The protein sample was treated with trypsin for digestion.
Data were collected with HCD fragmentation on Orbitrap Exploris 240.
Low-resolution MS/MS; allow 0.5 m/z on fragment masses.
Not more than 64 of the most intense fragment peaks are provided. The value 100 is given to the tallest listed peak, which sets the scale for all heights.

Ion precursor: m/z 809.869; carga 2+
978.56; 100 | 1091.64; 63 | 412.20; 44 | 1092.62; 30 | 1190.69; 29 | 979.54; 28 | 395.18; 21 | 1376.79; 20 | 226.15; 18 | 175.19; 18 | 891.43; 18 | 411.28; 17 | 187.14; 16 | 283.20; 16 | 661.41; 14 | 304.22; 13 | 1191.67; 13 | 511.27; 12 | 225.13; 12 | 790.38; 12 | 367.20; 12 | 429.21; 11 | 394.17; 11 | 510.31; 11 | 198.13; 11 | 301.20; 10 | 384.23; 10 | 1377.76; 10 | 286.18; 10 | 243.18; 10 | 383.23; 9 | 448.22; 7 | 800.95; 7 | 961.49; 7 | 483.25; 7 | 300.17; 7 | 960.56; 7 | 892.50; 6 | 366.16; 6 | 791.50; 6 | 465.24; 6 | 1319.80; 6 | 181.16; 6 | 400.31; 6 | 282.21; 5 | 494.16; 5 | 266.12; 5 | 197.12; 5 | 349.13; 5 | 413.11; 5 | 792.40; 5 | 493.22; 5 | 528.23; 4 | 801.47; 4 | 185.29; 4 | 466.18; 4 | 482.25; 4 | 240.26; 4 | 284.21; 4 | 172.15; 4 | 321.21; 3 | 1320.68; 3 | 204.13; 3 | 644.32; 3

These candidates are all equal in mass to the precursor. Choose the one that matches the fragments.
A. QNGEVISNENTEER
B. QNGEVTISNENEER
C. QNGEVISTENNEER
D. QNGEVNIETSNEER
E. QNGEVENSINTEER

Answer: C, QNGEVISTENNEER.

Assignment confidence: 0.99
Peaks accounted for: y1 175.19; b2-18 225.13; b2-17 226.15; b2 243.18; b3-18 282.21; b3-17 283.20; y2-18 286.18; b3 300.17; y2 304.22; b4-18 411.28; b4-17 412.20; b4-17 iso1 413.11; b4 429.21; b5-18 510.31; b5-17 511.27; b5 528.23; y5-17 644.32; y5 661.41; y6 790.38; y6 iso1 791.50; parent-18^2+ 800.95; y7 891.43; y7 iso1 892.50; y8-18 960.56; y8-17 961.49; y8 978.56; y8 iso1 979.54; y9 1091.64; y9 iso1 1092.62; y10 1190.69; y10 iso1 1191.67; y11 1319.80; y11 iso1 1320.68; y12 1376.79; y12 iso1 1377.76